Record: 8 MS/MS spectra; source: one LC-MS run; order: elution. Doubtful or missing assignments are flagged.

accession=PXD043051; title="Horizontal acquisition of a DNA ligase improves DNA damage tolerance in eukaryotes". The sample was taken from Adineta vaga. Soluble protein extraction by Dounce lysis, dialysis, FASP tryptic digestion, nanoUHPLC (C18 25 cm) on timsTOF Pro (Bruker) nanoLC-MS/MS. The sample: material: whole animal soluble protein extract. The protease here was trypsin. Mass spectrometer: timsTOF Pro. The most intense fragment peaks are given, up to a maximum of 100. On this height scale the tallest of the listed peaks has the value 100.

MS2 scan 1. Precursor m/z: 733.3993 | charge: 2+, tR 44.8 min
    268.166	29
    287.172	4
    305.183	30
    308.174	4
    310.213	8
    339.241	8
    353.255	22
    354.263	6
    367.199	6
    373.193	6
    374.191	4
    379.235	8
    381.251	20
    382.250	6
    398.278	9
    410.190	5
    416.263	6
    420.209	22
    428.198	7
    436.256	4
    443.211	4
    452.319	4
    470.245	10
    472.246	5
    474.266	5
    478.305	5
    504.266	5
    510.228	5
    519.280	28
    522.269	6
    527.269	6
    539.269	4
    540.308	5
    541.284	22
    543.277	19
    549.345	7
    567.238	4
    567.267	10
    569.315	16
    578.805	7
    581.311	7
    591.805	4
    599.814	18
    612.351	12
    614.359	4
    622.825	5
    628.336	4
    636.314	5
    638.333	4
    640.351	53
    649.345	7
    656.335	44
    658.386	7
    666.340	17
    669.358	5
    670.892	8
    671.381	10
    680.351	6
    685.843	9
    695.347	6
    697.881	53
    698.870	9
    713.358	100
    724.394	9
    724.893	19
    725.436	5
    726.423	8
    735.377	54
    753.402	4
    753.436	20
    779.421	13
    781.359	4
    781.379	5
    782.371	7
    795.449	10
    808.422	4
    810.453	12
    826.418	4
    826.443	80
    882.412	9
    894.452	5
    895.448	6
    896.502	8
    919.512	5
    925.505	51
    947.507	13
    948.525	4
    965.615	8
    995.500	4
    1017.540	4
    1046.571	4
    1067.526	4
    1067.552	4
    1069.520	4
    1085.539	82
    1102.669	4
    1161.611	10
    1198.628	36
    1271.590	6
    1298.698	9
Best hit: APVIC[Carbamidomethyl]VLGHVDTGK
Reliability: near certain
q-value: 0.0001 | Observed mass: 1464.784 Da | Order taken from the database: T12-K14
Fragment annotation: y3 305.183, y4 420.209, y5 519.280, y6 656.335, y7 713.358, y8 826.443, y9 925.505, y10 1085.539, y10^2 543.277, y11 1198.628, y11^2 599.814, y12^2 649.345, y13^2 697.881, b3 268.166, b4 381.251, b5 541.284, b6 640.351, b7 753.436, b8 810.453, b9 947.507, b9^2 474.266, b10 1046.571, b11 1161.611, b11^2 581.311, y3-H2O 287.172, y6-H2O 638.333, y7-H2O 695.347, y8-H2O 808.422, y10-H2O 1067.526, b12-H2O^2 622.825, a4 353.255, a6 612.351, a7 725.436, p-H2O^2 724.394, p-NH3^2 724.893, int. LGH 308.174, int. PVI 310.213, int. VIC[Carbamidomethyl] 373.193, int. PVIC[Carbamidomethyl] 470.245, int. PVIC[Carbamidomethyl]V 569.315

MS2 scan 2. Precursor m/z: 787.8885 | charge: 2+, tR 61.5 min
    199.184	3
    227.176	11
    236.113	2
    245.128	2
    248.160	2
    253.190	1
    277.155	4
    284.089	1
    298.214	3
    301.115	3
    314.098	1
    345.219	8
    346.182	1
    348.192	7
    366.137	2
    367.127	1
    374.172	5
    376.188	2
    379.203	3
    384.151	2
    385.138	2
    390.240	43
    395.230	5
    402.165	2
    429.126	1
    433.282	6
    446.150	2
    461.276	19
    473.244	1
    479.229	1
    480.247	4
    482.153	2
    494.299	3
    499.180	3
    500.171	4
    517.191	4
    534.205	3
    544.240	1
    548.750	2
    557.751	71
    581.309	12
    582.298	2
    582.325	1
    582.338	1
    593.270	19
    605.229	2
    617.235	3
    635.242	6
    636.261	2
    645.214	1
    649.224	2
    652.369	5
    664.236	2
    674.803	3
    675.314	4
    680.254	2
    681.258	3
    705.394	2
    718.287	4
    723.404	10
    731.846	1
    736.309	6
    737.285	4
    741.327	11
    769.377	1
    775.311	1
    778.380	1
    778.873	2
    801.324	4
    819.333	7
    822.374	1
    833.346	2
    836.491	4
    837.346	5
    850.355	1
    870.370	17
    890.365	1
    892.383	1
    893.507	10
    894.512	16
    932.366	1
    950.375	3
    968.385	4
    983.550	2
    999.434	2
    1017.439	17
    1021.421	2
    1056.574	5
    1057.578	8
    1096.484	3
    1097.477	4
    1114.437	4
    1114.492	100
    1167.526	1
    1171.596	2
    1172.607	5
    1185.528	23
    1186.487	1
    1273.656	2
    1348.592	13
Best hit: LLYAPFEC[Carbamidomethyl]TTTMK
Reliability: near certain
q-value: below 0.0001 | Observed mass: 1573.762 Da | Order taken from the database: C8-T9, T11-K13
Fragment annotation: y3 379.203, y4 480.247, y6 741.327, y7 870.370, y8 1017.439, y9 1114.492, y9^2 557.751, y10 1185.528, y10^2 593.270, y11 1348.592, y11^2 674.803, b2 227.176, b3 390.240, b4 461.276, b6 705.394, y8-H2O 999.434, y9-H2O 1096.484, y9-NH3 1097.477, y9-H2O^2 548.750, y10-H2O 1167.526, a2 199.184, a4 433.282, p-H2O^2 778.873, int. PF 245.128, int. LY 277.155, int. LYA 348.192, int. PFE 374.172, int. YAPF 479.229, int. PFEC[Carbamidomethyl] 534.205
Probable second peptide in the scan: ANDSEYGLAASVFTK, 2+, precursor 786.88. Ions: y2 248.160, b3 301.115, y3 395.230, y4 494.299, b5 517.191, y6 652.369, b6 680.254, y7 723.404, y8 836.491, b8 850.355, y9 893.507, y10 1056.574

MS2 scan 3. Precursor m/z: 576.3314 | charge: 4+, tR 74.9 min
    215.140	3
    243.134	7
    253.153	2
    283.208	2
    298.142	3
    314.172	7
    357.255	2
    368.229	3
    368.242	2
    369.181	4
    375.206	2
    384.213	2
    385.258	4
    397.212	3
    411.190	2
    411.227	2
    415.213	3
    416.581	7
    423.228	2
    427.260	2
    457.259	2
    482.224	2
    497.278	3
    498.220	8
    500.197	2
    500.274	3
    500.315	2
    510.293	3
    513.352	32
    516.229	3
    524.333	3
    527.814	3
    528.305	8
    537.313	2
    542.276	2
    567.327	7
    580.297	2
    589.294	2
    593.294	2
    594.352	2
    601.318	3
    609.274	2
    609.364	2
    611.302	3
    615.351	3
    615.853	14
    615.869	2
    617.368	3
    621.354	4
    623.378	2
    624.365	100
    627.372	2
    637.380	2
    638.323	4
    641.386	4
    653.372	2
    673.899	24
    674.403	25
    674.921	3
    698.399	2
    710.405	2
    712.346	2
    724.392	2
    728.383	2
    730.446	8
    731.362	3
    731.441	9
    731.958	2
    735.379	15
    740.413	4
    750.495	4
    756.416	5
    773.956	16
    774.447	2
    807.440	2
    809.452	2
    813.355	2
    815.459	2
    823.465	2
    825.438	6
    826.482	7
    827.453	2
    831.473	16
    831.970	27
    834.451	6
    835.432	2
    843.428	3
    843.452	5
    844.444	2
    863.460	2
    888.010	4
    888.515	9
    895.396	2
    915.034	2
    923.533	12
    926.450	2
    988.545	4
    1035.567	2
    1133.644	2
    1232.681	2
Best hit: TLLEALDAVIPPSRPTDKPLR
Reliability: very likely
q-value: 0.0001 | Observed mass: 2301.296 Da | Order taken from the database: T1-L2, L3-E4, V9-R14, P15-D17, P19-R21
Fragment annotation: y3 385.258, y4 513.352, y7 826.482, y14^2 773.956, y15^2 831.473, y16^2 888.010, y17^2 923.533, b2 215.140, b4 457.259, b5 528.305, b6 641.386, b7 756.416, b8 827.453, y3-NH3 368.229, b5-H2O 510.293, b6-H2O 623.378, b8-H2O 809.452, int. LEA 314.172, y15^2 M+1 831.970, y16^2 M+1 888.515

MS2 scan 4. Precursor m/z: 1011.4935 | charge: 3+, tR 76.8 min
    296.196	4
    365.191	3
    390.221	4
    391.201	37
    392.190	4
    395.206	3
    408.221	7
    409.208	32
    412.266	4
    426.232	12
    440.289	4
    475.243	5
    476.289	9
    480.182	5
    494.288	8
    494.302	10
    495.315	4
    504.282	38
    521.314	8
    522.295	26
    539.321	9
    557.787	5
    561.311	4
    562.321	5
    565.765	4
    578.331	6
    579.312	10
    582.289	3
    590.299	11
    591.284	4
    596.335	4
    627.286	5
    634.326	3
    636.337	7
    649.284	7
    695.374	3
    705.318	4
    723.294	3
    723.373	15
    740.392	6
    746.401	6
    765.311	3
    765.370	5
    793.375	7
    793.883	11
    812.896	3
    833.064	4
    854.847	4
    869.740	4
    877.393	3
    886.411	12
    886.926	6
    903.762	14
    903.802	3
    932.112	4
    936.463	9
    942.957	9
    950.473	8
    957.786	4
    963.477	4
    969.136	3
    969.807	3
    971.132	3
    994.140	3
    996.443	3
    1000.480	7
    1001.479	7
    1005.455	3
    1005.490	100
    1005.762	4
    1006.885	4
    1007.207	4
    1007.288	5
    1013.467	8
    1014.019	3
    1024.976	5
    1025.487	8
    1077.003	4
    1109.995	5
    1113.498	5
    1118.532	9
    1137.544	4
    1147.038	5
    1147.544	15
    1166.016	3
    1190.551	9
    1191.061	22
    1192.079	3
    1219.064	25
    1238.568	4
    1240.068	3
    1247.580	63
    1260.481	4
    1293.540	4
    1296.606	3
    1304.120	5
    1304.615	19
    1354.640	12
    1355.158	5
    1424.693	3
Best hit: QPVTLGGSGSTYIWGYLDNNYRPNMTK
Reliability: near certain
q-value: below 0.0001 | Observed mass: 3031.459 Da | Order taken from the database: Q1-V3, S10-Y12, G15-D18, N19-Y21, P23-K27
Fragment annotation: y5 590.299, y6 746.401, y9 1137.544, y13^2 793.375, y14^2 886.411, y15^2 942.957, y18^2 1118.532, y19^2 1147.038, y20^2 1190.551, y21^2 1219.064, y22^2 1247.580, y23^2 1304.120, y24^2 1354.640, b4 426.232, b5 539.321, b6 596.335, b8 740.392, y4-H2O 475.243, y6-NH3^2 365.191, y14-H2O^2 877.393, y18-NH3^2 1109.995, y22-H2O^2 1238.568, b4-H2O 408.221, b4-NH3 409.208, b5-H2O 521.314, b5-NH3 522.295, b6-H2O 578.331, b6-NH3 579.312, b7-NH3 636.337, b8-NH3 723.373, p-H2O^3 1005.490, y13^2 M+1 793.883, y20^2 M+1 1191.061

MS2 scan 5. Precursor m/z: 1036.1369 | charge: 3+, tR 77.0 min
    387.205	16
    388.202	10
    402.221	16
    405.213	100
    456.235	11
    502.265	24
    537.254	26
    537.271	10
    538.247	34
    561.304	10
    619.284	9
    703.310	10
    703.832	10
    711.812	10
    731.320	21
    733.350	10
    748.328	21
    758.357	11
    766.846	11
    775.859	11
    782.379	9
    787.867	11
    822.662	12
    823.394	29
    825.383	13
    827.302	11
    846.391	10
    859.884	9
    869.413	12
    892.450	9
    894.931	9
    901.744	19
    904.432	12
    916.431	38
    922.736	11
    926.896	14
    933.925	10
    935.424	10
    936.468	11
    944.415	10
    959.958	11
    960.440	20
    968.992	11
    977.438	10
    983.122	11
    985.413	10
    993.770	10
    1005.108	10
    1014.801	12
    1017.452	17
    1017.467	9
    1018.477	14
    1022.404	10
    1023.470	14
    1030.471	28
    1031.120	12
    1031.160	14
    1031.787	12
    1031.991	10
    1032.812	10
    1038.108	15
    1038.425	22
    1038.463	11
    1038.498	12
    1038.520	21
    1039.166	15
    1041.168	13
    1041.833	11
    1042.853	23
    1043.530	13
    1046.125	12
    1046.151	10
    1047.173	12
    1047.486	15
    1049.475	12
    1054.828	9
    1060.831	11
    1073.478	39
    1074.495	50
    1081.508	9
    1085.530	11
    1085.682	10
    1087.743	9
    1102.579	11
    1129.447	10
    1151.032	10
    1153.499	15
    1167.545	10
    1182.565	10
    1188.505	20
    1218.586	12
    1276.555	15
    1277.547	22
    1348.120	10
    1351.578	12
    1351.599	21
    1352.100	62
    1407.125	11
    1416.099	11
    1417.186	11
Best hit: FKEPPPYGPMC[Carbamidomethyl]DLLWSDPVEDYGHEK
Reliability: very likely
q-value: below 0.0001 | Observed mass: 3105.389 Da | Order taken from the database: F1-K2, P5-L13, P18-E20, D21-K26
Fragment annotation: y6 748.328, y9 1073.478, y9^2 537.254, y10 1188.505, y12^2 731.320, y13^2 787.867, y23^2 1351.599, y24^2 1416.099, y24^3 944.415, b3 405.213, b4 502.265, b13^2 766.846, b14^2 823.394, b15^2 916.431, b16^2 959.958, b17^2 1017.467, y17-H2O^2 1038.463, b3-H2O 387.205, b24-H2O^2 1407.125, p-NH3^3 1030.471, y23^2 M+1 1352.100

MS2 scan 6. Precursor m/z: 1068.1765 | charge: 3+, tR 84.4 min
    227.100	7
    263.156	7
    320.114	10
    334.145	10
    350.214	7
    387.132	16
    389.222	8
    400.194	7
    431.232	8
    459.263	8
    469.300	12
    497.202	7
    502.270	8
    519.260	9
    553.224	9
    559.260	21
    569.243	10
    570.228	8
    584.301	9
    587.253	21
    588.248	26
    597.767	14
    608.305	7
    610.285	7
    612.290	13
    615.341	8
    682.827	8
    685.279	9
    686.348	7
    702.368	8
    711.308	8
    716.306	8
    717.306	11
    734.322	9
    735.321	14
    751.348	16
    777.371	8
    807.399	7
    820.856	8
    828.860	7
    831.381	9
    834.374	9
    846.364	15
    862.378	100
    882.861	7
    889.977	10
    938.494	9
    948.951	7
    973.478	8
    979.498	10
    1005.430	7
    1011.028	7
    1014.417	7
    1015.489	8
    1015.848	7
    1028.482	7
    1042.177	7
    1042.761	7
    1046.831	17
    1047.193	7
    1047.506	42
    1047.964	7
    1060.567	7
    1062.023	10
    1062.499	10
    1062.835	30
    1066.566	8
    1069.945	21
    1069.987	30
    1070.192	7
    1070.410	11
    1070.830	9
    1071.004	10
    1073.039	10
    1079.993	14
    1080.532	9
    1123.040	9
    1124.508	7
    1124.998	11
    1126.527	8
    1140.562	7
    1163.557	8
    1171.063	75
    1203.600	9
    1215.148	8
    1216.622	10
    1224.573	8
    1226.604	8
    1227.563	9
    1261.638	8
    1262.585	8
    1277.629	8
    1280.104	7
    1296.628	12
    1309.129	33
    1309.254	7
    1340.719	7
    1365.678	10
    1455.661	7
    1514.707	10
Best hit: C[Carbamidomethyl]PESLFQPSFLGM[Oxidation]EVAGIHETTFNSIM[Oxidation]K
Reliability: very likely
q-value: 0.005 | Observed mass: 3201.508 Da | Order taken from the database: C1-E3, S4-L5, P8-L11, G12-I18, H19-T22, N24-K28
Fragment annotation: y5 608.305, y10^2 612.290, y17^2 948.951, y21^2 1171.063, b3 387.132, b5 587.253, b6 734.322, b7 862.378, b22^2 1224.573, y3-H2O 389.222, y22-NH3^2 1226.604, b5-H2O 569.243, b6-H2O 716.306, a5 559.260, p-CH4SO^3 1046.831, p-NH3^3 1062.499, int. PSFLG 502.270, p-NH3^3 M+1 1062.835

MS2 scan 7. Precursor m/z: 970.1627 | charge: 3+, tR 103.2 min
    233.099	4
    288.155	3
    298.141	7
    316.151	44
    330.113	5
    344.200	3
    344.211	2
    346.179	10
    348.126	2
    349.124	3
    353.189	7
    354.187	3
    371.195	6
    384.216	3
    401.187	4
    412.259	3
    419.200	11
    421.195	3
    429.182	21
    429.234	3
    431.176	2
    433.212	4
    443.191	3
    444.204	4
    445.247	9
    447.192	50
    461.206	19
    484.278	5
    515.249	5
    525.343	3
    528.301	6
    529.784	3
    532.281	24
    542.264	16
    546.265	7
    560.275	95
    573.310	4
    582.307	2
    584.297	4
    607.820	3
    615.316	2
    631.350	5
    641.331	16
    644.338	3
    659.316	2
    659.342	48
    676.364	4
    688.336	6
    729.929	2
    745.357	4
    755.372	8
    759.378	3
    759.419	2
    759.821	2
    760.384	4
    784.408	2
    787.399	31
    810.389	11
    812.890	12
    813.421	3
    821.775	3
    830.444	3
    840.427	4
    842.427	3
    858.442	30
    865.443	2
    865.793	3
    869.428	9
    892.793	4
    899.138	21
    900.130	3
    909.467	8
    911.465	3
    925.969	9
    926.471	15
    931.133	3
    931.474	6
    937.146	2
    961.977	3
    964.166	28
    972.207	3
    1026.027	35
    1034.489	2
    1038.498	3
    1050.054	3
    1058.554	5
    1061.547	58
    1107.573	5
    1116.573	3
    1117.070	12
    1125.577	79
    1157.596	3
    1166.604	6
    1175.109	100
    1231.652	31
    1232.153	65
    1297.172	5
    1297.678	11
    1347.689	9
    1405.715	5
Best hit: VDTMIVQAISLLDDLDKEVNNYIMR
Reliability: near certain
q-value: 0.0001 | Observed mass: 2907.466 Da | Order taken from the database: I9-S10, D14-D16, Y22-R25
Fragment annotation: y4 582.307, y6 810.389, y7 909.467, y8 1038.498, y9 1166.604, y12^2 755.372, y13^2 812.890, y14^2 869.428, y15^2 925.969, y17^2 1026.027, y18^2 1061.547, y19^2 1125.577, y20^2 1175.109, y21^2 1231.652, y22^2 1297.172, y23^2 1347.689, y24^3 937.146, b3 316.151, b4 447.192, b5 560.275, b6 659.342, b7 787.399, b8 858.442, b10 1058.554, b19^2 1050.054, y19-H2O^2 1116.573, y19-NH3^2 1117.070, b3-H2O 298.141, b4-H2O 429.182, b5-H2O 542.264, b6-H2O 641.331, b8-H2O 840.427, a3 288.155, a5 532.281, a6 631.350, a8 830.444, p-H2O^3 964.166, int. DTM-H2O 330.113, int. MIV 344.200, int. TMI 346.179, int. DTM 348.126, int. IVQA 412.259, int. SLLD 429.234, int. TMIV 445.247, int. DTMI 461.206, y15^2 M+1 926.471, y21^2 M+1 1232.153, y22^2 M+1 1297.678

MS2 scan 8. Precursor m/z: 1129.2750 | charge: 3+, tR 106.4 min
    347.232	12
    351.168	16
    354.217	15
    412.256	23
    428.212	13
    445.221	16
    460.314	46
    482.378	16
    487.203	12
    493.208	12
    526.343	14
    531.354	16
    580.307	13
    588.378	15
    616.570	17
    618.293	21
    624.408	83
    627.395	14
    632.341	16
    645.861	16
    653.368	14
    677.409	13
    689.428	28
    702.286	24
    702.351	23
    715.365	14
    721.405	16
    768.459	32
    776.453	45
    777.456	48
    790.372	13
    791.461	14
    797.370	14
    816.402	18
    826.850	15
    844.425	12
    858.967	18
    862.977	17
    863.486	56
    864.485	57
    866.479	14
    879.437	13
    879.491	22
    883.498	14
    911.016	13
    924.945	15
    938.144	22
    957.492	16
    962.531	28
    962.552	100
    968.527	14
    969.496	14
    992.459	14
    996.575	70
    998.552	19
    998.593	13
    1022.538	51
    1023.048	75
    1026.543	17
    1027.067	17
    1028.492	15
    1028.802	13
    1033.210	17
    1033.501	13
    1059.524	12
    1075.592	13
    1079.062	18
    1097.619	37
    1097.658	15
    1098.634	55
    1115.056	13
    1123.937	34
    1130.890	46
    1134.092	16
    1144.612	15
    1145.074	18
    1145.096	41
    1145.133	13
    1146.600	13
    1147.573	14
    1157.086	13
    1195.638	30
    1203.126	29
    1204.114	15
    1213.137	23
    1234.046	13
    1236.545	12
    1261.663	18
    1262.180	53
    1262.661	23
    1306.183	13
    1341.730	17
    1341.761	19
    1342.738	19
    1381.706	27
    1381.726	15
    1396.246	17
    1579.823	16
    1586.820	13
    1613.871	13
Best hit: NILLAVGSEVTPFPGIDIDEETIVSSTGALSLK
Reliability: toss-up
Not ruled out: NILLAVGSEVTPFPGIEIDEETVVSSTGALSLK [long shot]
Observed mass: 3384.803 Da
Fragment annotation, assuming the first: y3 347.232, y4 460.314, y5 531.354, y6 588.378, y7 689.428, y8 776.453, y9 863.486, y10 962.552, y13^2 653.368, y20^2 1023.048, y22^2 1145.096, y23^2 1195.638, y27^2 1381.706, y31^2 1579.823, b6 624.408, b8 768.459, b10 996.575, b11 1097.619, b13 1341.730, b9-H2O 879.491, int. IDEE 487.203, y9 M+1 864.485, b13 M+1 1342.738